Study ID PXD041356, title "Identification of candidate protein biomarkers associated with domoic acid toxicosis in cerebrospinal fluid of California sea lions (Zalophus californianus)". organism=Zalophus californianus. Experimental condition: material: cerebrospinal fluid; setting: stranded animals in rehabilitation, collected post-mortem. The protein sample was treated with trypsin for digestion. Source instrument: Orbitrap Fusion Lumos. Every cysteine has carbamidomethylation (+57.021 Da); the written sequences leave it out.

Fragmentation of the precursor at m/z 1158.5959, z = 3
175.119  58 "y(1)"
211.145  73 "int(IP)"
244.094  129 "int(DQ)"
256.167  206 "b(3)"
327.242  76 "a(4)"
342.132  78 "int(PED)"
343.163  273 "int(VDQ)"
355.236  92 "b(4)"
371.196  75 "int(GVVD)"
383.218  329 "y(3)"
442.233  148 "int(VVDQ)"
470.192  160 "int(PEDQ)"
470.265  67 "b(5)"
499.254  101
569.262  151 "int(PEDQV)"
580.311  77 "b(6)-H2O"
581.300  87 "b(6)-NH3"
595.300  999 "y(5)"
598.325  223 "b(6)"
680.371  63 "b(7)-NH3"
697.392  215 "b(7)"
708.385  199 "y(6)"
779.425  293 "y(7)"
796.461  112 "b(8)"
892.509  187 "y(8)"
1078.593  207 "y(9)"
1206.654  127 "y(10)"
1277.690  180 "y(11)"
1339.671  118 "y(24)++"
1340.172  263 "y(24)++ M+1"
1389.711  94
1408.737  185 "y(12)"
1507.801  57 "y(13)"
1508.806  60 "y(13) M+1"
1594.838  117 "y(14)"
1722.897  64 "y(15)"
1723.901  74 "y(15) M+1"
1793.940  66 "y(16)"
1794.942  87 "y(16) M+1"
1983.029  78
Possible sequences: {"VGVVDQVVPEDQVQSTAQSVMAQWLAIPDHAR": "confident"}
Modified residues: none | Elemental formula: C151H241N43O49S | Monoisotopic mass: 3472.7409 Da | Share of listed intensity explained: 96% | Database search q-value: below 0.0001 | Protein: Enoyl-CoA delta isomerase 1, mitochondrial (ECI1, A0A6J2EHW4) | Residues: 220-251 | Organism: Zalophus californianus | Precursor neutral mass: 3472.766 Da | Residues whose order the peaks leave open: V1-V3, P9-T16, P28-D29, H30-A31